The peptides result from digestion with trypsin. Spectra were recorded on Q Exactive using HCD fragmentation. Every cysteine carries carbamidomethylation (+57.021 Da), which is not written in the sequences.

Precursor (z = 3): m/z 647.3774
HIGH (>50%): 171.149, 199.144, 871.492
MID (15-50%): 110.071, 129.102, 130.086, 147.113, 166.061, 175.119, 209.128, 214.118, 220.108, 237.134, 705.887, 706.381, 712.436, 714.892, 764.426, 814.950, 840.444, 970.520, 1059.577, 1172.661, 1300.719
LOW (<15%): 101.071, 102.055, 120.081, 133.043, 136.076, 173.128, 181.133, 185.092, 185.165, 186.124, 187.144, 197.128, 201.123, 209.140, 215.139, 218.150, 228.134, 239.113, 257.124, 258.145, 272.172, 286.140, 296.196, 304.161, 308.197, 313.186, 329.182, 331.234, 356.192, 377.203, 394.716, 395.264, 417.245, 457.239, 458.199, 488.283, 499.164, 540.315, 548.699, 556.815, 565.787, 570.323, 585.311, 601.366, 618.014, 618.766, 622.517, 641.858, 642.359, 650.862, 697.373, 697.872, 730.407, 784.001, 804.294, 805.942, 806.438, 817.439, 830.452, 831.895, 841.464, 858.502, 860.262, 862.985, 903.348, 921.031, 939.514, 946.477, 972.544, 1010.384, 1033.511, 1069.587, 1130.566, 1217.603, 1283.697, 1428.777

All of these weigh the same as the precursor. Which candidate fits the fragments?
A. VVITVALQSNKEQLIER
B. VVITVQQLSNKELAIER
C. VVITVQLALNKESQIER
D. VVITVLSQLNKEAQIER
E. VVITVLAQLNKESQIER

The answer is VVITVQQLSNKELAIER, option B. Looking at matched b and y ions, we get 11 for A, 20 for B, 13 for C, 11 for D and 11 for E.

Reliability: 99%
Annotation: 171.149 -> a2 | 199.144 -> b2 | 871.492 -> y15(2+) | 814.950 -> y14(2+) | 1059.577 -> y9 | 706.381 -> y12-17(2+) | 764.426 -> y13(2+) | 1172.661 -> y10 | 1300.719 -> y11 | 209.128 -> y3(2+) | 714.892 -> y12(2+) | 705.887 -> y12-18(2+) | 175.119 -> y1 | 730.407 -> y6 | 601.366 -> y5 | 215.139 -> int IT | 488.283 -> y4 | 173.128 -> int TV-28 | 181.133 -> b2-18 | 972.544 -> y8 | 228.134 -> int VQ | 201.123 -> int TV | 102.055 -> immonium E | 197.128 -> int IT-18 | 862.985 -> y15-17(2+) | 806.438 -> y14-17(2+) | 257.124 -> int QQ | 1428.777 -> y12 | 858.502 -> y7 | 650.862 -> y11(2+) | 101.071 -> immonium Q | 642.359 -> y11-18(2+) isotope | 187.144 -> int IT-28 | 417.245 -> y3 | 304.161 -> y2 | 329.182 -> int TVQ | 1283.697 -> y11-17 | 356.192 -> int VQQ | 395.264 -> b4-18 | 641.858 -> y11-18(2+) | 921.031 -> y16(2+) | 457.239 -> int TVQQ | 805.942 -> y14-18(2+) | 258.145 -> int KE